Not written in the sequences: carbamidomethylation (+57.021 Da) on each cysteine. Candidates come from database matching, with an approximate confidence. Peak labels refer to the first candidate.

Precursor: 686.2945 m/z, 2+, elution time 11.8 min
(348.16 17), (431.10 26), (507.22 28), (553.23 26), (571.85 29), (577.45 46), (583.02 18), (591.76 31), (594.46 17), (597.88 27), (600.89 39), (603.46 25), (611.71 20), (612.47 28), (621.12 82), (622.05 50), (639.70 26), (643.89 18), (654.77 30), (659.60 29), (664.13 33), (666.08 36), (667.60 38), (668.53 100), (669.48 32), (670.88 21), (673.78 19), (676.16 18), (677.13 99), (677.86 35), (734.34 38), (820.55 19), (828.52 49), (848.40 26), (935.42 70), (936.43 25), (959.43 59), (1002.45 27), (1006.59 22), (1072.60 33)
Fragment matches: 348.16 (b3-H2O), 507.22 (y4), 577.45 (y10++), 621.12 (y5 or y11++), 677.13 (precursor-H2O++), 734.34 (y6), 848.40 (y7), 935.42 (y8), 936.43 (y8 13C), 1002.45 (b9), 1006.59 (y9)
Top candidate: MSFASNLNHYGM 0.99
Protein match: Acetyl-CoA carboxylase 1 (Acaca, Q5SWU9)
Location: 1199-1210
Protein's organism: Mus musculus
Observed mass: 1370.574 Da
Specificity: one end was not made by the enzyme
Order not fixed by the main ion series: M1-S2, L7-N8, Y10-M12

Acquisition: Derived from Mus musculus. Sample conditions: strain: Neuro2a; material: cells; treatment: biotin; extract: streptavidin pull-down, SDS-PAGE gel slice, in-gel trypsin digest; method: nanoLC C18, LTQ-Orbitrap Velos Pro, data-dependent CID. Digestion: trypsin. Fragment masses are of low resolution, good to about 0.5 m/z.